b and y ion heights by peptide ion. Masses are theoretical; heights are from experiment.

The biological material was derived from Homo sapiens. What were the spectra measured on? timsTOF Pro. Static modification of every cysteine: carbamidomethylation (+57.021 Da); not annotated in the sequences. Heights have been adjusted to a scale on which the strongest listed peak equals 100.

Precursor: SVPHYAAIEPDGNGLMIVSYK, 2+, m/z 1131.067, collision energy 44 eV
397.208	76	y3
421.219	79	b4
496.277	100	y4
584.283	38	b5
609.361	29	y5
655.320	37	b6
726.357	34	b7
740.401	15	y6
839.441	87	b8
910.507	16	y8
968.484	81	b9
1081.571	18	y10
1293.651	41	y12
1535.777	63	y14

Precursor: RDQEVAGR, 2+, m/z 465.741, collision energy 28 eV
272.135	68	b2
303.178	54	y3
400.194	80	b3
402.246	42	y4
529.237	29	b4
531.289	100	y5
628.305	27	b5
659.347	12	y6
756.363	55	b7
774.374	25	y7

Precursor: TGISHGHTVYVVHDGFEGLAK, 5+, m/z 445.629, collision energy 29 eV
218.150	48	y2
331.234	38	y3
345.670	58	b7++
388.255	45	y4
396.193	62	b8++
487.241	42	y9++
517.298	16	y5
527.259	41	b10++
536.775	100	y10++
553.273	9	b6
664.366	46	y6
690.332	30	b7
721.388	17	y7
780.881	28	b15++
791.379	30	b8
836.428	9	y15++
973.474	18	y9
1072.542	20	y10

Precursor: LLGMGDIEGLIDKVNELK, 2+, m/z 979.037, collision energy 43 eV
260.197	75	y2
284.197	35	b3
389.239	36	y3
415.237	9	b4
503.282	8	y4
587.286	25	b6
602.351	21	y5
700.370	24	b7
730.446	42	y6
829.412	100	b8
845.473	19	y7
886.434	47	b9
958.557	47	y8
999.518	31	b10
1071.641	8	y9
1128.662	43	y10
1227.629	19	b12
1257.705	9	y11
1370.789	10	y12

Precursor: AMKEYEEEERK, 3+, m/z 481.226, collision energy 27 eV
303.214	20	y2
410.196	46	y6++
432.257	65	y3
460.222	34	b4
491.727	44	y7++
556.249	66	y8++
561.299	29	y4
620.296	87	y9++
623.286	45	b5
685.816	64	y10++
690.342	100	y5
752.328	35	b6
819.384	60	y6
982.448	52	y7
1111.490	13	y8
1239.585	21	y9

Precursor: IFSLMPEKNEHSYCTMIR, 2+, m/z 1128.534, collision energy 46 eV
288.203	60	y2
461.276	65	b4
592.316	82	b5
689.369	16	b6
930.417	77	y7
1196.519	18	y9
1413.683	100	b12

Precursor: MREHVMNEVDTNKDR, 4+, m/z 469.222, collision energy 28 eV
277.629	25	b4++
288.149	16	b2
290.146	33	y2
327.163	19	b5++
392.683	26	b6++
417.191	39	b3
418.241	68	y3
424.217	28	y7++
449.705	27	b7++
488.738	3	y8++
514.226	20	b8++
532.284	35	y4
554.250	100	b4
621.274	13	b10++
633.331	71	y5
653.319	33	b5
748.358	18	y6
784.359	12	b6
847.427	14	y7
850.380	16	b14++
898.402	11	b7
976.469	21	y8
1027.445	5	b8
1090.512	4	y9

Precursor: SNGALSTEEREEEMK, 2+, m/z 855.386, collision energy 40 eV
259.104	100	b3
278.153	85	y2
330.141	53	b4
407.196	37	y3
443.225	42	b5
536.238	49	y4
665.281	11	y5
950.425	24	y7
1045.491	9	b10
1079.467	46	y8
1180.515	42	y9
1267.547	10	y10
1380.631	22	y11
1432.619	9	b13
1563.659	41	b14

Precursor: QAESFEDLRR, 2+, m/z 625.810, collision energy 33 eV
331.220	100	y2
416.178	95	b4
444.304	34	y3
688.374	41	y5
692.289	64	b6
835.442	97	y6
922.474	76	y7

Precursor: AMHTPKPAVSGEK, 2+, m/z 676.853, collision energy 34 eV
333.177	8	y3
340.144	100	b3
420.209	42	y4
441.191	58	b4
519.277	42	y5
538.244	56	b5
666.339	11	b6
687.367	53	y7
912.515	58	y9
1013.563	8	y10
1150.621	8	y11

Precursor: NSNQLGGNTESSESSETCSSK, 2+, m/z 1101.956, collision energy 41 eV
321.177	20	y3
444.184	97	b4
481.208	17	y4
557.268	61	b5
582.255	21	y5
614.289	85	b6
671.311	95	b7
711.298	38	y6
785.354	76	b8
798.330	39	y7
885.362	73	y8
1014.404	15	y9
1015.444	33	b10
1101.436	100	y10
1102.476	82	b11
1188.469	15	y11
1405.583	53	b14
1646.645	17	y16

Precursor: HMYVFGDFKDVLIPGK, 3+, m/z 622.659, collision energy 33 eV
204.134	9	y2
269.107	38	b2
301.187	100	y3
368.168	9	b6++
414.271	18	y4
432.170	26	b3
435.276	13	y8++
508.811	21	y9++
527.355	29	y5
531.238	42	b4
563.263	17	b9++
566.324	12	y10++
594.835	13	y11++
620.776	68	b10++
626.424	16	y6
668.369	17	y12++
670.311	22	b11++
678.307	32	b5
726.853	27	b12++
735.328	3	b6
741.451	22	y7
783.395	2	b13++
799.435	11	y14++
850.355	28	b7
864.955	2	y15++
869.545	11	y8
997.424	17	b8
1016.614	5	y9
1125.519	10	b9
1240.546	2	b10
1335.731	8	y12
1452.698	2	b12

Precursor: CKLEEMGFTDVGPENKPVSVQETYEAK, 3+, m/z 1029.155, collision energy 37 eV
289.133	100	b2
347.193	25	y3
402.217	10	b3
510.256	22	y4
606.257	25	b10++
611.304	24	y5
655.791	59	b11++
660.302	22	b5
888.444	71	y16++
918.419	23	b16++
937.978	71	y17++
1250.626	51	y11
1399.166	11	y25++

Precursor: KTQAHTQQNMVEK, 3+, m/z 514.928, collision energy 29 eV
375.224	65	y3
429.246	93	b4
506.264	18	y4
519.260	67	b9++
584.780	100	b10++
620.307	85	y5
657.317	86	y11++
667.352	14	b6
698.836	32	b12++
748.366	89	y6
1114.531	36	y9